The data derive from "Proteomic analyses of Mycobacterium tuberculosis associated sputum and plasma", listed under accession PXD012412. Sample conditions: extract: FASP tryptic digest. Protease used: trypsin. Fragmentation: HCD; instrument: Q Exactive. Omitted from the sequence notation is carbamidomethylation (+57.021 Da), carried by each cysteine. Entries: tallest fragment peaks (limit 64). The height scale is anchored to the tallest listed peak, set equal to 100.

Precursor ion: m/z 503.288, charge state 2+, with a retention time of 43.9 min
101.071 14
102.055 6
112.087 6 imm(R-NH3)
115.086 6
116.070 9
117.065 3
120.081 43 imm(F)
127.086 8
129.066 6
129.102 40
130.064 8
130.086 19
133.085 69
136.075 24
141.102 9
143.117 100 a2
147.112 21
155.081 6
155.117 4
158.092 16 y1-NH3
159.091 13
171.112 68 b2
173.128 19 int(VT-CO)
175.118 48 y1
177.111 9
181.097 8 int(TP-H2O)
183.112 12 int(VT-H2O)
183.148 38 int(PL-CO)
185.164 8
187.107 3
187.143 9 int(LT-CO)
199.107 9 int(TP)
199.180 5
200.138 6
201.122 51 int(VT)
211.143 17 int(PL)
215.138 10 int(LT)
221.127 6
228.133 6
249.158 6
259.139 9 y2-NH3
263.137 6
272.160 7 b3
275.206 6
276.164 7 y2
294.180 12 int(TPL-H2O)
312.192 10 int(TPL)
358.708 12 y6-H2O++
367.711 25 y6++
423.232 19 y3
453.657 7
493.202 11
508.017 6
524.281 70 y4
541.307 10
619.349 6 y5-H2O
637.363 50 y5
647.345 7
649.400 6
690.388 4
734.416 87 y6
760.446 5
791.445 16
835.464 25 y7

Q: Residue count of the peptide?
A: 9 residues.

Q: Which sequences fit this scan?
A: AVTPLTFTR
Chance of being right: 0.99
Close rivals: nothing close

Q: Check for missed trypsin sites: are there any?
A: Zero.

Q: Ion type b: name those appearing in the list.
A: b2 and b3.